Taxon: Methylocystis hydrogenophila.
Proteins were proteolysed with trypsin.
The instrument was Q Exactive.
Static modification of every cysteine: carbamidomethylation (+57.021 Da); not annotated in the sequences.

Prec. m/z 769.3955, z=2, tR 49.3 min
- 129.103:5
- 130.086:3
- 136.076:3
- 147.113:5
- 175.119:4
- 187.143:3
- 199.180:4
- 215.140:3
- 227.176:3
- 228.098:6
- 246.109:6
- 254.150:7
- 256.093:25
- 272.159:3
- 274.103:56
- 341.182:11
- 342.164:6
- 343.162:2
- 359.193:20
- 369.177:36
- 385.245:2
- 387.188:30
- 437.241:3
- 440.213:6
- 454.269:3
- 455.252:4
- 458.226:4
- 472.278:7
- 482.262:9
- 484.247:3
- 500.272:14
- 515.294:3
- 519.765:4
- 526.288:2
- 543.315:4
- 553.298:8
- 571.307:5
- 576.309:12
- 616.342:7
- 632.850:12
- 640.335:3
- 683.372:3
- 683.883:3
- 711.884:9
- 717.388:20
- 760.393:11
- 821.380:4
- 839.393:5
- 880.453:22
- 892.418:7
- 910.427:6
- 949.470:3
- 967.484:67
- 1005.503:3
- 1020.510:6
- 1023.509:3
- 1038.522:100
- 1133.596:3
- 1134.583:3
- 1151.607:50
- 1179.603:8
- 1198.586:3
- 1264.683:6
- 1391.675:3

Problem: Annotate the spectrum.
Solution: 147.113 -> y1 +K | 359.193 -> y3 +PD | 515.294 -> y4 +R | 616.342 -> y5 +T | 717.388 -> y6 +T | 880.453 -> y7 +Y | 967.484 -> y8 +S | 484.247 -> y8 2+ | 1038.522 -> y9 +A | 519.765 -> y9 2+ | 1151.607 -> y10 +L | 576.309 -> y10 2+ | 1264.683 -> y11 +L | 632.850 -> y11 2+ | 683.372 -> y12 2+ +T | 711.884 -> y13 2+ +G | 274.103 -> b3 +DGT | 387.188 -> b4 +L | 500.272 -> b5 +L | 571.307 -> b6 +A | 1023.509 -> b10 | 1179.603 -> b11 +R | 1391.675 -> b13 +PD | 129.103 -> y1-H2O | 130.086 -> y1-NH3 | 341.182 -> y3-H2O | 342.164 -> y3-NH3 | 949.470 -> y8-H2O | 1020.510 -> y9-H2O | 1133.596 -> y10-H2O | 1134.583 -> y10-NH3 | 256.093 -> b3-H2O | 369.177 -> b4-H2O | 482.262 -> b5-H2O | 553.298 -> b6-H2O | 640.335 -> b7-H2O | 246.109 -> a3 | 472.278 -> a5 | 543.315 -> a6 | 760.393 -> p-H2O 2+ | 187.143 -> internal TL-CO | 199.180 -> internal LL-CO | 215.140 -> internal TL | 227.176 -> internal LL | 254.150 -> internal GTL-H2O | 272.159 -> internal GTL | 385.245 -> internal GTLL | 136.076 -> imm. Y

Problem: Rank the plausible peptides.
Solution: DGTLLASYTTRPDK 99%

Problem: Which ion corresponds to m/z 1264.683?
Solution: Peak m/z 1264.683 -> y11: the last 11 residues (LLASYTTRPDK), charge 1+.